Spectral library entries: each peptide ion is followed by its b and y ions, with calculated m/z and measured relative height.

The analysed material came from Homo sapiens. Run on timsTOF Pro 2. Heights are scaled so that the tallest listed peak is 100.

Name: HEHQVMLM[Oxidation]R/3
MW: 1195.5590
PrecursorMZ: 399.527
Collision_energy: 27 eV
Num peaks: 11
266.617 83 b4²⁺
267.109 70 b2
322.154 54 y2
381.671 65 b6²⁺
404.168 54 b3
435.238 49 y3
532.226 100 b4
566.279 42 y4
631.295 11 b5
665.347 56 y5
762.335 42 b6

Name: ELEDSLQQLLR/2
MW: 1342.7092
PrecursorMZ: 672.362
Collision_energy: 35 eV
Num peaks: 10
288.203 100 y2
401.287 79 y3
529.346 54 y4
574.235 48 b5
657.404 56 y5
687.320 61 b6
770.488 74 y6
857.520 67 y7
972.547 74 y8
1101.590 46 y9

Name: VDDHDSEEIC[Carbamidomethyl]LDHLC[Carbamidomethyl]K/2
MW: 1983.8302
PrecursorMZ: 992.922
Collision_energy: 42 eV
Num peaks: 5
467.188 46 b4
557.286 100 y4
927.333 77 b8
1040.417 51 b9
1403.629 39 y11

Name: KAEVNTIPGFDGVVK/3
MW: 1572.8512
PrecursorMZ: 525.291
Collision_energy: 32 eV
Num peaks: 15
200.139 18 b2
329.182 19 b3
345.250 27 y3
402.271 37 y4
409.724 30 y8²⁺
428.250 35 b4
517.298 30 y5
529.287 13 b10²⁺
542.293 43 b5
643.341 74 b6
664.366 22 y6
721.388 29 y7
723.385 16 y14²⁺
756.425 21 b7
818.441 100 y8

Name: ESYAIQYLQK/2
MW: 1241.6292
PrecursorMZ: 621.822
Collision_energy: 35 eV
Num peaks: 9
380.145 84 b3
388.255 75 y3
551.319 100 y4
679.377 49 y5
692.325 68 b6
792.461 62 y6
863.499 15 y7
1026.562 76 y8
1113.594 29 y9

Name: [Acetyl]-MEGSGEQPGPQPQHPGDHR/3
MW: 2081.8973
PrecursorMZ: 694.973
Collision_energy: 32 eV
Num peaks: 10
312.178 20 y2
504.176 46 b5
581.279 51 y5
613.295 62 y11²⁺
633.218 62 b6
661.821 57 y12²⁺
725.850 54 y13²⁺
761.277 40 b7
818.882 100 y15²⁺
890.909 51 y17²⁺

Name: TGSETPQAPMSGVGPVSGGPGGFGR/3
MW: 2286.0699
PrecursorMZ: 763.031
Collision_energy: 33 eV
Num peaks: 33
375.151 28 b4
379.209 30 y3
436.230 22 y4
476.199 29 b5
493.252 30 y5
494.254 29 y11²⁺
522.765 32 y12²⁺
573.251 48 b6
590.305 25 y6
600.810 44 y14²⁺
644.326 32 y15²⁺
647.326 12 y7
701.310 18 b7
704.347 100 y8
758.372 28 y17²⁺
772.347 70 b8
791.379 62 y9
793.891 27 y18²⁺
869.400 15 b9
890.448 23 y10
906.447 26 y20²⁺
987.501 39 y11
1000.440 22 b10
1021.492 19 y22²⁺
1044.522 27 y12
1087.472 11 b11
1144.494 21 b12
1200.612 16 y14
1243.562 25 b13
1300.584 21 b14
1418.685 22 y16
1496.705 24 b16
1697.780 17 b19

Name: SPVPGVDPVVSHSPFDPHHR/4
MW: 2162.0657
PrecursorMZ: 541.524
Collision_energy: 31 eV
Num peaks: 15
273.648 27 y4²⁺
284.160 14 b3
312.178 28 y2
449.237 22 y3
546.290 100 y4
608.784 36 y10²⁺
652.330 11 b7
658.318 25 y11²⁺
749.383 19 b8
756.379 55 y13²⁺
808.385 18 y6
813.892 34 y14²⁺
891.937 33 y16²⁺
905.438 39 y7
992.470 16 y8

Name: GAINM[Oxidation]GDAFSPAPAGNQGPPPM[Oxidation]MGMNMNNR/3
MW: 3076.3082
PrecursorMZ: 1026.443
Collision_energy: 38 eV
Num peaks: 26
560.250 37 b6
648.288 70 y5
654.769 100 y11²⁺
675.277 79 b7
703.296 86 y12²⁺
731.807 58 y13²⁺
746.314 44 b8
795.836 62 y14²⁺
836.350 17 y7
881.368 53 y16²⁺
893.382 61 b9
916.887 88 y17²⁺
965.413 57 y18²⁺
967.391 91 y8
980.414 35 b10
1049.458 63 y20²⁺
1077.467 50 b11
1092.974 55 y21²⁺
1148.504 36 b12
1166.508 50 y22²⁺
1211.479 45 y10
1288.051 58 y25²⁺
1308.532 18 y11
1316.594 42 b14
1418.590 26 y27²⁺
1487.658 56 b16

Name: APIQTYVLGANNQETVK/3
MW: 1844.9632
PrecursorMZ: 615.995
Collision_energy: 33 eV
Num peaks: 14
347.229 63 y3
410.240 64 b4
511.287 80 b5
537.283 83 y10²⁺
604.330 28 y5
674.351 100 b6
718.373 56 y6
773.419 51 b7
832.416 53 y7
886.503 53 b8
903.453 75 y8
943.525 50 b9
960.474 58 y9
1073.559 15 y10

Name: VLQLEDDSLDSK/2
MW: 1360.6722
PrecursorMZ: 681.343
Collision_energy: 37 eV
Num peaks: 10
341.218 62 b3
349.172 34 y3
462.256 91 y4
549.288 51 y5
664.315 75 y6
698.372 47 b6
779.342 100 y7
908.384 63 y8
1021.468 36 y9
1149.527 56 y10

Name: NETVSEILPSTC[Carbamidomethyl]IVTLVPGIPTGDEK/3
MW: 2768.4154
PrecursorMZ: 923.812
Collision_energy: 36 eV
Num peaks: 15
444.209 88 b4
448.204 80 y4
457.235 66 y9²⁺
646.304 50 y6
660.284 100 b6
773.368 62 b7
816.410 87 y8
886.452 69 b8
913.463 95 y9
942.493 85 y18²⁺
999.035 56 y19²⁺
1012.531 63 y10
1125.615 44 y11
1163.614 68 y22²⁺
1226.663 35 y12

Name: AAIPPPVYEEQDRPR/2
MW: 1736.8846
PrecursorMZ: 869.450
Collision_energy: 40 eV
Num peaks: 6
272.172 82 y2
428.273 100 y3
800.401 69 y6
1067.541 71 b10
1288.628 82 y10
1385.681 83 y11

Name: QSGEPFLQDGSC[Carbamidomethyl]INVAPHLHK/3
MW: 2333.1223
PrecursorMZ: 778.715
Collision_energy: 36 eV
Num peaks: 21
397.256 44 y3
402.162 38 b4
514.804 76 y9²⁺
534.315 49 y4
631.367 59 y5
646.283 45 b6
666.846 52 y12²⁺
702.405 33 y6
724.359 75 y13²⁺
759.367 29 b7
788.388 49 y14²⁺
801.473 47 y7
844.930 45 y15²⁺
887.426 53 b8
915.516 33 y8
966.991 100 y17²⁺
1059.474 62 b10
1060.023 49 y19²⁺
1094.516 47 b20²⁺
1306.537 40 b12
1447.711 27 y13